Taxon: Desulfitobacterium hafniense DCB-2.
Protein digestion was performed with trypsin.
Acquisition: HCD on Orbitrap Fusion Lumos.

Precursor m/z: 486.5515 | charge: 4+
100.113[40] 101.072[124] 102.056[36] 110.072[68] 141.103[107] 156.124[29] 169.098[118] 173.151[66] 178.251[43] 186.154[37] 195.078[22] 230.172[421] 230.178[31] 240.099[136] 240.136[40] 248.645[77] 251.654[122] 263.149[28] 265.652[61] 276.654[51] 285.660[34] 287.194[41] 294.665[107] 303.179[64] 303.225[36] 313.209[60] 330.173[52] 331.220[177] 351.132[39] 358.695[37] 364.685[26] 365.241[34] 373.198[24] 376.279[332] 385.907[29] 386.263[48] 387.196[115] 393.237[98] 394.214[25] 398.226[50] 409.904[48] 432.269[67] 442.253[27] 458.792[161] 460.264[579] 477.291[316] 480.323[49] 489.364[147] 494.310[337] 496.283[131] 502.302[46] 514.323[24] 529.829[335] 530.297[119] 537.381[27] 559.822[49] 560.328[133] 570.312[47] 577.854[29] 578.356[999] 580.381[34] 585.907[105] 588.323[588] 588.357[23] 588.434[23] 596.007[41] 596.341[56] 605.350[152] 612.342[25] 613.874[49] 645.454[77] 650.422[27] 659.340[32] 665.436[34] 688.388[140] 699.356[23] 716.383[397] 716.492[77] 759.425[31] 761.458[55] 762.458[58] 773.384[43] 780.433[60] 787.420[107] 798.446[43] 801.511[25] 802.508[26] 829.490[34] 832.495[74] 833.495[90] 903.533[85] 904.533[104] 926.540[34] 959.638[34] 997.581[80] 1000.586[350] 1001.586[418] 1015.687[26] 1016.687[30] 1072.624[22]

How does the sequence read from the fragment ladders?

Neutral precursor mass: 1942.177 Da, from m/z 486.5515 at charge 4+.

Reading the y ions from the C-terminus, with water plus a proton (19.018) as the start:
y1 376.279: +357.261 = K(+229.16)
y2 489.364: +113.085 = L/I
y3 588.434: +99.070 = V
y4 645.454: +57.020 = G
y5 716.492: +71.038 = A
Subtracting the last y ion from MH+: 1226.69 = residues not identified by this step

Start at 1.007 (a proton) and follow the b series from the N-terminus:
b1 393.237: +392.230 = Y with the terminal +229.16
b2 530.297: +137.060 = H
b3 659.340: +129.043 = E
b4 773.384: +114.044 = N

Joining the ladders at b 773.384 and y 716.492: 454.32 = a gap (could be K(+229.16) + P, in either order)

So far the sequence reads [+229.1629]-YHEN[454.32]AGVLK[+229.1629], with masses in place of the unread parts. L is written for L/I.

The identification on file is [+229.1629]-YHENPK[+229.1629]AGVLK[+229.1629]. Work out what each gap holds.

454.32: PK[+229.1629], 454.311 by calculation
Total: 1942.161 Da calculated, 1942.177 Da from the precursor.

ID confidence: almost certain
Peaks accounted for: 376.279 -> y(1), 489.364 -> y(2), 588.434 -> y(3), 645.454 -> y(4), 716.492 -> y(5), 537.381 -> y(6) 2+, 585.907 -> y(7) 2+, 393.237 -> b(1), 530.297 -> b(2), 265.652 -> b(2) 2+, 659.340 -> b(3), 330.173 -> b(3) 2+, 773.384 -> b(4), 387.196 -> b(4) 2+, 409.904 -> b(6) 3+, 605.350 -> b(6)-H2O 2+, 365.241 -> a(1), 502.302 -> a(2), 102.056 -> imm. E, 110.072 -> imm. H, 230.172 -> intact tag